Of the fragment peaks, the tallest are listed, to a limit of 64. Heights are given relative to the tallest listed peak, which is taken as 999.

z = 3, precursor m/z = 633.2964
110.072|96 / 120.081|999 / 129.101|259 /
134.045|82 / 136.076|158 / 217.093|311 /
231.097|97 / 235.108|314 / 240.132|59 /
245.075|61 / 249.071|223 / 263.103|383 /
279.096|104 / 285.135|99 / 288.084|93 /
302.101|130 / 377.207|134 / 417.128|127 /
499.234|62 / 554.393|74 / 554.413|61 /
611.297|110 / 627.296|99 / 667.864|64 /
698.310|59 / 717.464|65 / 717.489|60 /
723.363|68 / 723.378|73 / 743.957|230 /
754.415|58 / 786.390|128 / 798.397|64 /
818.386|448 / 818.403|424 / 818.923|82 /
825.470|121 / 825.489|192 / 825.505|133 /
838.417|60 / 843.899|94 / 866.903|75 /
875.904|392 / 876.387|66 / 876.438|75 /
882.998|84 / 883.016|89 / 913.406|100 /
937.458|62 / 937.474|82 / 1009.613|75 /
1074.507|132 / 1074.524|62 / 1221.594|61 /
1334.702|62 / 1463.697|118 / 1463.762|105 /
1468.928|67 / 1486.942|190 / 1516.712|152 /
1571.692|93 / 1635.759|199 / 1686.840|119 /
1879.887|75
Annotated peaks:
  377.207 y3
  723.378 y6
  838.417 y7
  937.458 y8
  1074.524 y9
  1221.594 y10
  611.297 y10^2
  1334.702 y11
  667.864 y11^2
  1463.697 y12
  1635.759 y14
  818.386 y14^2
  875.904 y15^2
  263.103 b2
  231.097 y2-H2O
  723.363 y12-H2O^2
  786.390 y14-CH4SO^2
  843.899 y15-CH4SO^2
  866.903 y15-H2O^2
  417.128 b4-H2O
  235.108 a2
  627.296 precursor-H2O^3
  245.075 DE internal
  285.135 FH internal
  288.084 DGD internal
  302.101 GDE internal
  499.234 FHVD internal
  110.072 immonium H
  120.081 immonium F
ID: FDGDEIFHVDM(ox)AKKET
Assignment confidence: very high, 99%
Elemental formula: C83H124N20O29S
Theoretical neutral mass: 1896.8564 Da
Mass error: +5.8 ppm
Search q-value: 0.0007
From protein: HLA class II histocompatibility antigen, DR alpha chain (HLA-DRA, P01903)
Position in protein: 51-66
Observed mass: 1896.867 Da

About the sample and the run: The origin of the sample is Homo sapiens. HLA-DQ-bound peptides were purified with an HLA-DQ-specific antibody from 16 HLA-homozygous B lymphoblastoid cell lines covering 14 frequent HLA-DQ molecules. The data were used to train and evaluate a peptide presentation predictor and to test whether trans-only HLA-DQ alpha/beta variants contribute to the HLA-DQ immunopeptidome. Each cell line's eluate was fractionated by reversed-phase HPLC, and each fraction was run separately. Sample details: run type: fraction series; strain: IHW09075; material: HLA-homozygous B lymphoblastoid cells; medium: RPMI with 15% fetal bovine serum and sodium pyruvate; extract: HLA-DQ-bound peptides (SPVL3 antibody affinity eluate); fraction: RP-HPLC fraction 21. Digestion enzyme: none used. Instrument of acquisition: TripleTOF 5600.